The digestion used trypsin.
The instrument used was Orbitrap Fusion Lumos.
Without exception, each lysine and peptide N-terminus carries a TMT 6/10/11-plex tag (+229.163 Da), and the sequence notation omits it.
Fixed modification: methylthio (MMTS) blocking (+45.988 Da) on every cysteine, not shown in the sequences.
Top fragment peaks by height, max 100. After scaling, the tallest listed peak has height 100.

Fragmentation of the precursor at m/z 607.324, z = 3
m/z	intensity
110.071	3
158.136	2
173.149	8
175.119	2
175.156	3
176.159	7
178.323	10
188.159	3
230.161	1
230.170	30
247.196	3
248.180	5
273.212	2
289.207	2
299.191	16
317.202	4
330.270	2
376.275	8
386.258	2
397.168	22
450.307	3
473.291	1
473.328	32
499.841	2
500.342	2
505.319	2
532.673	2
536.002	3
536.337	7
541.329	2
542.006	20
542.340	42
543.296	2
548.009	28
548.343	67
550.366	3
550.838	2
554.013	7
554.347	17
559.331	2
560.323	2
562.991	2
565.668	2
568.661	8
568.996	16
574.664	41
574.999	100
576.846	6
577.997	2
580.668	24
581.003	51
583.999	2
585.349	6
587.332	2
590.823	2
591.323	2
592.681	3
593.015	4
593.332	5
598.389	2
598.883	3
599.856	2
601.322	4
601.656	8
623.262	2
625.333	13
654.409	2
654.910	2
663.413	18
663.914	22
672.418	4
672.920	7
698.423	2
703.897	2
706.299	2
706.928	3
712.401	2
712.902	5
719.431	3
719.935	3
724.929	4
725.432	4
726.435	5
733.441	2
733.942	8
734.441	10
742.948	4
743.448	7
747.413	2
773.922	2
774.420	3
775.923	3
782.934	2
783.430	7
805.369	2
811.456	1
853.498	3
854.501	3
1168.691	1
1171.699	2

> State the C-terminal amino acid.
Lysine (K)

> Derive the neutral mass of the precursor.
In daltons, 1818.950, from (m/z − 1.00728) × 3.

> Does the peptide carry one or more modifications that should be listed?
Yes (phosphorylation on S1 and phosphorylation on S7).

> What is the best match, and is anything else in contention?
S[Phospho]PETVKS[Phospho]PK 0.99

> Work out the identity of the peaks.
* 230.170 = tag ion
* 376.275 = y1
* 397.168 = b1
* 450.307 = y4-H3PO4++
* 473.328 = y2
* 499.841 = y5-H3PO4++
* 500.342 = y5-H3PO4++ M+1
* 550.366 = y6-H3PO4++
* 574.664 = p-H3PO4+++
* 590.823 = b6++
* 591.323 = b6++ M+1
* 601.322 = p-H2O+++
* 601.656 = p-H2O+++ M+1
* 623.262 = b3
* 625.333 = b7-H3PO4++
* 663.413 = y8-H3PO4++
* 663.914 = y8-H3PO4++ M+1
* 706.299 = b4-H2O
* 712.401 = y8++
* 805.369 = b5-H2O

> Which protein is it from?
Titin (Ttn, A2ASS6), residues 34464 to 34472.

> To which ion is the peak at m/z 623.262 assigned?
The peak at m/z 623.262 is b3: the first 3 residues (SPE), charge 1+.

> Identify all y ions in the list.
y1, y2 and y8.